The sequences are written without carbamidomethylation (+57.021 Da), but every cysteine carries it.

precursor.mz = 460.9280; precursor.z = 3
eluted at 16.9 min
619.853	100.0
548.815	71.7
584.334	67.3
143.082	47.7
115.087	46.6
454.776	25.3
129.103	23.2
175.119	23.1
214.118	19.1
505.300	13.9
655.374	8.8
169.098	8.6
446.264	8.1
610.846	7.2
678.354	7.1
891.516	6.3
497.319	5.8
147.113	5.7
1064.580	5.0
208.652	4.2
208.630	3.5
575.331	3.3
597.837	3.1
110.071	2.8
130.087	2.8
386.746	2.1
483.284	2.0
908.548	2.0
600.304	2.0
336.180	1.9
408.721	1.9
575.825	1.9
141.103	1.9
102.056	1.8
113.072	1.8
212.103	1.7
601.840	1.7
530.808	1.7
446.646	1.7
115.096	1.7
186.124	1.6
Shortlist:
1. AAAASTPASRPPKR (99%)
PTMs: none
Share of listed intensity explained: 86%
Bonds covered: 8 of 13
Neutral mass: 1379.762 Da
Ion assignments:
y12++: 619.853
y10++: 548.815
y11++: 584.334
b2: 143.082
a2: 115.087
y8++: 454.776
y1: 175.119
b3: 214.118
y9++: 505.300
y13++: 655.374
int(PA): 169.098
y8-NH3++: 446.264
y12-H2O++: 610.846
y8-NH3: 891.516
y4: 497.319
y11-H2O++: 575.331
y8: 908.548
y11-NH3++: 575.825
int(PA-CO): 141.103
a3: 186.124

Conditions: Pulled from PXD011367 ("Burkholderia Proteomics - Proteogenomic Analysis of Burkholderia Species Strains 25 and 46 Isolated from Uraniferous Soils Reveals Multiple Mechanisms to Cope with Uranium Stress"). This sample is of Burkholderia sp. H5.7(2011) origin. Experimental condition: strain: SRS-46; genome: SAMN08567954; material: cells; treatment: untreated (no uranium); dose: 0 µM uranium; time: 1 day; medium: 4 M medium with 0.04% yeast extract. The protease here was trypsin. The peptides were measured on Q Exactive.